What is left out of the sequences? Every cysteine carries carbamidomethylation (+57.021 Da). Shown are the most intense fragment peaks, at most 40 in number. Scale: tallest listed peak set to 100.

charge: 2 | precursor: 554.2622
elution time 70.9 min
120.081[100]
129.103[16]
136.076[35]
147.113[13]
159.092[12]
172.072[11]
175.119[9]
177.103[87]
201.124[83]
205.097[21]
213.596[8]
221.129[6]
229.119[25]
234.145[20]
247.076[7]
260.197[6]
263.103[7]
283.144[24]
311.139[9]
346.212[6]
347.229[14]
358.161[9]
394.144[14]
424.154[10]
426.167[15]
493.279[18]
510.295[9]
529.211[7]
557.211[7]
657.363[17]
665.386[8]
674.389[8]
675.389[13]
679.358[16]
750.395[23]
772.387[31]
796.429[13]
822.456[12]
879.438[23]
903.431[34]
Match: GFMDFYISK 99%
Modifications: none
Chemical formula: C53H74N10O14S
Calculated monoisotopic mass: 1106.5107 Da
Error: -0.7 ppm
Bond coverage: 7 of 8
Annotated peaks:
120.081[100] <F immonium>
129.103[16] <y1-H2O>
136.076[35] <Y immonium>
147.113[13] <y1>
159.092[12] <unknown>
172.072[11] <unknown>
175.119[9] <unknown>
177.103[87] <a2>
201.124[83] <IS internal>
205.097[21] <b2>
213.596[8] <unknown>
221.129[6] <unknown>
229.119[25] <unknown>
234.145[20] <y2>
247.076[7] <MD internal>
260.197[6] <unknown>
263.103[7] <DF internal>
283.144[24] <FY-CO internal>
311.139[9] <FY internal>
346.212[6] <unknown>
347.229[14] <y3>
358.161[9] <unknown>
394.144[14] <FMD internal>
424.154[10] <unknown>
426.167[15] <DFY internal>
493.279[18] <unknown>
510.295[9] <y4>
529.211[7] <unknown>
557.211[7] <MDFY internal>
657.363[17] <y5>
665.386[8] <unknown>
674.389[8] <unknown>
675.389[13] <unknown>
679.358[16] <unknown>
750.395[23] <unknown>
772.387[31] <y6>
796.429[13] <unknown>
822.456[12] <unknown>
879.438[23] <unknown>
903.431[34] <y7>

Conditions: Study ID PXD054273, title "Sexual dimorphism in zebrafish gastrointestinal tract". Species of origin: Danio rerio. Sample details: material: gastrointestinal tract. Protein cleavage by trypsin. Measured on Q Exactive HF (HCD).